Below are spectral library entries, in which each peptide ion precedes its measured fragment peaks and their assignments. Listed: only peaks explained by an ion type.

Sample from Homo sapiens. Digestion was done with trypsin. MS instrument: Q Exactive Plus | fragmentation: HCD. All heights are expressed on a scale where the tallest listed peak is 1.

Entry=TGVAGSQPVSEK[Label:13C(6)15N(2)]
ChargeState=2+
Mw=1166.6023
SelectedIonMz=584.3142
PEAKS
  910.48 = 1.00 y9
  839.44 = 0.78 y8
  567.33 = 0.72 y5
  159.08 = 0.60 b2
  258.15 = 0.59 b3
  371.20 = 0.27 y3
  782.42 = 0.17 y7
  284.17 = 0.13 y2
  329.18 = 0.12 b4
$$$$
Probability correct: 0.90

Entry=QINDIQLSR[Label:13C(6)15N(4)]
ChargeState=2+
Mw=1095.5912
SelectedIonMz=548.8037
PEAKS
  855.46 = 1.00 y7
  214.16 = 0.53 a2
  539.80 = 0.49 p-H2O²⁺
  513.30 = 0.48 y4
  626.39 = 0.38 y5
  741.41 = 0.32 y6
  385.24 = 0.23 y3
  454.19 = 0.23 b4-NH3
  272.16 = 0.21 y2
  185.13 = 0.19 y1
  838.43 = 0.16 y7-NH3
  339.17 = 0.14 b3-NH3
  224.14 = 0.11 b2-H2O
  242.15 = 0.11 b2
  453.21 = 0.10 b4-H2O
  225.12 = 0.09 b2-NH3
  495.29 = 0.09 y4-H2O
  968.54 = 0.09 y8
  343.16 = 0.08 int IND
$$$$
Probability correct: 0.99